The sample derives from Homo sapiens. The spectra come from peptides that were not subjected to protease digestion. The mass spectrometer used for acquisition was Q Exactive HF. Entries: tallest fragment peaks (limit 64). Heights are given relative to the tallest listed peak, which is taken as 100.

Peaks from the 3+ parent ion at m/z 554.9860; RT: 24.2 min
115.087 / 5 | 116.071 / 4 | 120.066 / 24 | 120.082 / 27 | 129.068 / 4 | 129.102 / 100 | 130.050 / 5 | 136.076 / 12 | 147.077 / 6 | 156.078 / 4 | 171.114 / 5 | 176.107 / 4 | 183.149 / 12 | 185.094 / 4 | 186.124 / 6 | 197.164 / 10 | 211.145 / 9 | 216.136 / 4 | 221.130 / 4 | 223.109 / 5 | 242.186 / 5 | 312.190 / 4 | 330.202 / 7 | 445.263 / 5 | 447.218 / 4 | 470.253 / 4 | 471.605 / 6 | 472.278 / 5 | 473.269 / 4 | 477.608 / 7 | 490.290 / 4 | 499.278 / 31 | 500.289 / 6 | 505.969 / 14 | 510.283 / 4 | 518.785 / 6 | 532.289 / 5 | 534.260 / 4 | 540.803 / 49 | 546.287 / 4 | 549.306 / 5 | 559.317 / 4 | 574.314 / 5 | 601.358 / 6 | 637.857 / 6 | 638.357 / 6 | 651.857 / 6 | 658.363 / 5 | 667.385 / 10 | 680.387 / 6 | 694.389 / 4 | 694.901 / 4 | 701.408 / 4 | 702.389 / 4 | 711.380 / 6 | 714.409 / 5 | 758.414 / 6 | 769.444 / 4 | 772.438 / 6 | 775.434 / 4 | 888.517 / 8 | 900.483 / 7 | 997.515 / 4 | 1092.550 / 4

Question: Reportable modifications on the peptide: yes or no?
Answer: No.

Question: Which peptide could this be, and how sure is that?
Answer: KISSGKSSPFKVSPLT (99%)

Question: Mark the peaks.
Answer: y1+ (120.07), imm. F (120.08), b2+ (242.19), b3-NH3+ (312.19), y3+ (330.20), b5+ (473.27), b10++ (510.28), precursor-NH3+++ (549.31), internal-PFKVS (559.32), b11++ (574.31), b6+ (601.36), b13-H2O++ (658.36), b13++ (667.39), y14-H2O++ (702.39), y14++ (711.38), b8-NH3+ (758.41), b15++ (772.44), b8+ (775.43), y8+ (888.52)

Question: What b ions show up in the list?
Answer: b2, b5, b6, b8, b10, b11, b13 and b15.